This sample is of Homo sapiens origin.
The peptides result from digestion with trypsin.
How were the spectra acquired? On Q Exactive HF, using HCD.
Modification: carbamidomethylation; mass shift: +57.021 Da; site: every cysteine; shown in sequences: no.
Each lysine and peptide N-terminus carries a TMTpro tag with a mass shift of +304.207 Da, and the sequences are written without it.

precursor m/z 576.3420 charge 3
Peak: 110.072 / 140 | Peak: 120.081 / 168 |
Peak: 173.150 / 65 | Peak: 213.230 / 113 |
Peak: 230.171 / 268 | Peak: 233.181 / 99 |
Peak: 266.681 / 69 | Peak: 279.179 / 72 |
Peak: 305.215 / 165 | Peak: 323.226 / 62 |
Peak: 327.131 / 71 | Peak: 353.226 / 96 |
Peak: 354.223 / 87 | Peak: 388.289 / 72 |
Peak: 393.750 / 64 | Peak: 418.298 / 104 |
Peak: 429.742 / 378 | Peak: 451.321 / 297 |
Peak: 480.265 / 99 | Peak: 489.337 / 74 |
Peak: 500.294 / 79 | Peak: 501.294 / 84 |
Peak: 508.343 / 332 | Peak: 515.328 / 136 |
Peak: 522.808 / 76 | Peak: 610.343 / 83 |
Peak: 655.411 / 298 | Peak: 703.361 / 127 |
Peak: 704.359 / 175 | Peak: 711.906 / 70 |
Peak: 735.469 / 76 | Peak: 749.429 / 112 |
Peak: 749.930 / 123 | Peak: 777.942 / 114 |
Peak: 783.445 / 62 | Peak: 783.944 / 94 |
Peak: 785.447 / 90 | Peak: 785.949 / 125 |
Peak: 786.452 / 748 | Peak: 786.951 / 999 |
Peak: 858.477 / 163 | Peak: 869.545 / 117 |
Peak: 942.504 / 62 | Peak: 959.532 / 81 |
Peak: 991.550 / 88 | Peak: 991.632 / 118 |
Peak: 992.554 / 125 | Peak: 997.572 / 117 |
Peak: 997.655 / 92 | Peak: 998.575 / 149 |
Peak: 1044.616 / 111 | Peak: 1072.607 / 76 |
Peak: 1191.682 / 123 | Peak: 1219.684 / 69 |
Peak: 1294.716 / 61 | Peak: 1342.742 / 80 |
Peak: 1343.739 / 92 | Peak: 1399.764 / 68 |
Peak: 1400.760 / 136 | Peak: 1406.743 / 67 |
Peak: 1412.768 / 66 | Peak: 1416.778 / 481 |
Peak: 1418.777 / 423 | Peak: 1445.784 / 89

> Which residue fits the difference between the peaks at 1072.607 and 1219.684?
The residue matching the gap of 147.077 is phenylalanine (F), residue mass 147.068.

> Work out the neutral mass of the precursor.
Take the m/z, subtract 1.00728, multiply what remains by 3, and you get 1726.004 Da.

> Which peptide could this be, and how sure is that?
ARPGGDTIFGK
Match confidence: 99%

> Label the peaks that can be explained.
y1 451.321, y2 508.343, y3 655.411, y5 869.545, b2^2 266.681, b6 858.477, b6^2 429.742, b7 959.532, b7^2 480.265, b8 1072.607, b9 1219.684, b9^2 610.343, b2-NH3 515.328, b7-NH3 942.504, a8 1044.616, a9 1191.682, internal PGGD 327.131, imm. F 120.081, whole tag 305.215

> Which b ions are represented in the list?
b2, b6, b7, b8 and b9.

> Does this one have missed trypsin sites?
It has none.

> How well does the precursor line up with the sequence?
The calculated m/z comes out at 576.3414, for an error of +1.1 ppm.